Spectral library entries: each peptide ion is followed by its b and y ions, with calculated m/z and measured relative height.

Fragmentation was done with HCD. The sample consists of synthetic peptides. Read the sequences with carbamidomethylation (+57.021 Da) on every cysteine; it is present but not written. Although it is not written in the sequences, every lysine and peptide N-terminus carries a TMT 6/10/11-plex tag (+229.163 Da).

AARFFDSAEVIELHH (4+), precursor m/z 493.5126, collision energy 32
> mz=156.077, height=75, assignment=y1
> mz=293.136, height=7, assignment=y2
> mz=324.677, height=6, assignment=y5++
> mz=374.211, height=1, assignment=y6++
> mz=406.220, height=8, assignment=y3
> mz=469.258, height=14, assignment=b6++
> mz=512.774, height=14, assignment=b7++
> mz=535.262, height=21, assignment=y4
> mz=612.814, height=100, assignment=b9++
> mz=648.346, height=19, assignment=y5
> mz=662.348, height=29, assignment=b10++
> mz=718.890, height=2, assignment=b11++
> mz=747.415, height=2, assignment=y6
> mz=783.412, height=1, assignment=b12++
> mz=1224.621, height=2, assignment=b9

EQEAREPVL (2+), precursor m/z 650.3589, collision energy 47
> mz=132.102, height=5, assignment=y1
> mz=231.170, height=28, assignment=y2
> mz=328.223, height=24, assignment=y3
> mz=359.213, height=68, assignment=b1
> mz=422.230, height=50, assignment=b5++
> mz=486.751, height=15, assignment=b6++
> mz=487.271, height=70, assignment=b2
> mz=535.277, height=15, assignment=b7++
> mz=613.367, height=5, assignment=y5
> mz=616.314, height=100, assignment=b3
> mz=684.404, height=26, assignment=y6
> mz=687.351, height=44, assignment=b4
> mz=813.446, height=4, assignment=y7
> mz=843.452, height=5, assignment=b5
> mz=941.505, height=7, assignment=y8
> mz=972.495, height=4, assignment=b6

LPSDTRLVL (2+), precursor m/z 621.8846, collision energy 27
> mz=231.170, height=2, assignment=y2
> mz=343.254, height=62, assignment=b1
> mz=344.254, height=10, assignment=y3
> mz=450.261, height=8, assignment=b6++
> mz=450.761, height=5, assignment=y8++
> mz=506.803, height=5, assignment=b7++
> mz=556.337, height=22, assignment=b8++
> mz=601.403, height=100, assignment=y5
> mz=642.366, height=95, assignment=b4
> mz=900.515, height=24, assignment=y8

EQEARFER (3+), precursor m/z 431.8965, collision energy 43
> mz=175.119, height=100, assignment=y1
> mz=226.119, height=5, assignment=y3++
> mz=304.162, height=24, assignment=y2
> mz=339.688, height=75, assignment=y5++
> mz=359.213, height=55, assignment=b1
> mz=404.209, height=5, assignment=y6++
> mz=422.230, height=15, assignment=b5++
> mz=451.230, height=59, assignment=y3
> mz=468.238, height=19, assignment=y7++
> mz=487.271, height=67, assignment=b2
> mz=560.285, height=7, assignment=b7++
> mz=616.314, height=34, assignment=b3
> mz=687.351, height=6, assignment=b4

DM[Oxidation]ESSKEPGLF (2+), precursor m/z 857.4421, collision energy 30
> mz=166.086, height=1, assignment=y1
> mz=279.170, height=4, assignment=y2
> mz=336.192, height=1, assignment=y3
> mz=345.197, height=36, assignment=b1
> mz=433.245, height=27, assignment=y4
> mz=492.233, height=4, assignment=b2
> mz=562.287, height=2, assignment=y5
> mz=576.802, height=13, assignment=b6++
> mz=621.275, height=7, assignment=b3
> mz=641.323, height=100, assignment=b7++
> mz=689.850, height=5, assignment=b8++
> mz=708.307, height=3, assignment=b4
> mz=718.361, height=30, assignment=b9++
> mz=774.903, height=59, assignment=b10++
> mz=795.339, height=2, assignment=b5
> mz=919.545, height=4, assignment=y6
> mz=1006.577, height=6, assignment=y7
> mz=1093.609, height=9, assignment=y8
> mz=1152.597, height=2, assignment=b6
> mz=1222.652, height=4, assignment=y9
> mz=1281.640, height=6, assignment=b7
> mz=1369.687, height=3, assignment=y10

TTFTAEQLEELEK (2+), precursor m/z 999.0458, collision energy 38
> mz=331.218, height=52, assignment=b1
> mz=376.276, height=100, assignment=y1
> mz=432.266, height=47, assignment=b2
> mz=505.318, height=41, assignment=y2
> mz=579.334, height=37, assignment=b3
> mz=618.402, height=41, assignment=y3
> mz=680.382, height=39, assignment=b4
> mz=747.445, height=26, assignment=y4
> mz=751.419, height=27, assignment=b5
> mz=876.488, height=21, assignment=y5
> mz=880.461, height=36, assignment=b6
> mz=989.572, height=17, assignment=y6
> mz=1008.520, height=30, assignment=b7
> mz=1117.630, height=9, assignment=y7
> mz=1121.604, height=13, assignment=b8
> mz=1246.673, height=9, assignment=y8
> mz=1250.647, height=12, assignment=b9
> mz=1317.710, height=10, assignment=y9
> mz=1379.689, height=12, assignment=b10
> mz=1418.758, height=7, assignment=y10
> mz=1492.773, height=3, assignment=b11
> mz=1565.826, height=2, assignment=y11
> mz=1621.816, height=2, assignment=b12
> mz=1666.874, height=2, assignment=y12

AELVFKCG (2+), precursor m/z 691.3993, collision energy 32
> mz=301.207, height=40, assignment=b1
> mz=430.250, height=89, assignment=b2
> mz=543.334, height=83, assignment=b3
> mz=573.868, height=61, assignment=b6++
> mz=593.328, height=42, assignment=y3
> mz=642.402, height=100, assignment=b4
> mz=653.883, height=31, assignment=b7++
> mz=740.396, height=97, assignment=y4
> mz=789.471, height=47, assignment=b5
> mz=839.465, height=57, assignment=y5
> mz=952.549, height=52, assignment=y6
> mz=1081.591, height=46, assignment=y7

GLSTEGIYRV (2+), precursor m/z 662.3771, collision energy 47
> mz=118.086, height=2, assignment=y1
> mz=274.187, height=15, assignment=y2
> mz=287.192, height=80, assignment=b1
> mz=400.276, height=49, assignment=b2
> mz=437.251, height=8, assignment=y3
> mz=487.308, height=43, assignment=b3
> mz=550.335, height=2, assignment=y4
> mz=588.355, height=37, assignment=b4
> mz=603.838, height=2, assignment=b9++
> mz=607.356, height=22, assignment=y5
> mz=717.398, height=46, assignment=b5
> mz=736.399, height=4, assignment=y6
> mz=774.419, height=100, assignment=b6
> mz=837.446, height=3, assignment=y7
> mz=887.504, height=10, assignment=b7
> mz=924.479, height=4, assignment=y8
> mz=1037.563, height=2, assignment=y9

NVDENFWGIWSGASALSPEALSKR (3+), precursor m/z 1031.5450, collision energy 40
> mz=175.119, height=25, assignment=y1
> mz=344.213, height=42, assignment=b1
> mz=402.269, height=9, assignment=y5++
> mz=443.282, height=26, assignment=b2
> mz=515.316, height=15, assignment=y7++
> mz=532.377, height=5, assignment=y2
> mz=558.308, height=80, assignment=b3
> mz=558.832, height=5, assignment=y8++
> mz=619.409, height=7, assignment=y3
> mz=650.893, height=5, assignment=y10++
> mz=687.351, height=41, assignment=b4
> mz=694.409, height=4, assignment=y11++
> mz=732.493, height=6, assignment=y4
> mz=801.394, height=100, assignment=b5
> mz=803.530, height=20, assignment=y5
> mz=894.994, height=4, assignment=y15++
> mz=932.573, height=3, assignment=y6
> mz=948.462, height=95, assignment=b6
> mz=1029.625, height=44, assignment=y7
> mz=1116.657, height=37, assignment=y8
> mz=1134.542, height=22, assignment=b7
> mz=1191.563, height=74, assignment=b8
> mz=1229.741, height=20, assignment=y9
> mz=1300.779, height=9, assignment=y10
> mz=1304.647, height=23, assignment=b9
> mz=1387.811, height=16, assignment=y11
> mz=1458.848, height=7, assignment=y12
> mz=1515.869, height=11, assignment=y13
> mz=1602.901, height=10, assignment=y14
> mz=1788.981, height=4, assignment=y15

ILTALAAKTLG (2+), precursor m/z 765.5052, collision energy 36
> mz=343.254, height=100, assignment=b1
> mz=456.338, height=57, assignment=b2
> mz=557.386, height=42, assignment=b3
> mz=620.923, height=38, assignment=b8++
> mz=628.423, height=37, assignment=b4
> mz=671.447, height=29, assignment=b9++
> mz=718.466, height=28, assignment=y5
> mz=727.989, height=31, assignment=b10++
> mz=741.507, height=28, assignment=b5
> mz=789.503, height=25, assignment=y6
> mz=812.544, height=31, assignment=b6
> mz=883.581, height=30, assignment=b7
> mz=902.587, height=28, assignment=y7
> mz=1074.672, height=22, assignment=y9
> mz=1187.756, height=54, assignment=y10